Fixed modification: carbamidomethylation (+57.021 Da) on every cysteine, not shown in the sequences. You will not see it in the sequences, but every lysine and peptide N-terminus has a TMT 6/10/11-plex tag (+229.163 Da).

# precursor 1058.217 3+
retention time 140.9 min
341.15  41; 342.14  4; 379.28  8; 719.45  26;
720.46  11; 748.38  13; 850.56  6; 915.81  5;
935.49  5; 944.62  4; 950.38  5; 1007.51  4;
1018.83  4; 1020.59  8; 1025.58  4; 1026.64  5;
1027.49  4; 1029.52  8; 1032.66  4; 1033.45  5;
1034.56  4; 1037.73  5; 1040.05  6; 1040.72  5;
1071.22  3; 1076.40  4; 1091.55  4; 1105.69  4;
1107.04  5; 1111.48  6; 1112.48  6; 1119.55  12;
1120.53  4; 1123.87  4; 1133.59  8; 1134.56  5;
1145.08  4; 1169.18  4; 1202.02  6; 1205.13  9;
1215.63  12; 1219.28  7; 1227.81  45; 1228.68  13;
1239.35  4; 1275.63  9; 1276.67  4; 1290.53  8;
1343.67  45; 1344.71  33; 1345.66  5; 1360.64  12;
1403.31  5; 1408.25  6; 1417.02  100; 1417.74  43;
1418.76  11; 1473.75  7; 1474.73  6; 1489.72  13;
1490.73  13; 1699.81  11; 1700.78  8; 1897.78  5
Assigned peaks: 341.15 y3 | 719.45 y7 | 1091.55 y10 | 1275.63 y12 | 1473.75 y14 | 1029.52 b7 | 1215.63 b8 | 1343.67 b9 | 1699.81 b12 | 1227.81 b19^2 | 1360.64 b22^2 | 1417.02 b23^2 | 1032.66 b16-18^2 | 720.46 y7 13C | 1276.67 y12 13C | 1344.71 b9 13C | 1474.73 y14 13C | 1700.78 b12 13C
Peptide call: ILQTQESWQPMQPTPSMQLPPALPPQ (probable)
Molecular formula: C140[13C]4H227N34[15N]O41S2 | Calculated mass: 3171.6300 Da | Backbone bonds with an ion: 9 of 25 | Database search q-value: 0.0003 | Source protein: Interferon regulatory factor 6 (IRF6, O14896) | Protein positions: 442-467 | Taxon: Homo sapiens

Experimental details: The sample material stems from Homo sapiens. Protease for the digest: trypsin. These are CID spectra acquired on Orbitrap Fusion Lumos. Expect fragment mass errors of up to 0.5 m/z.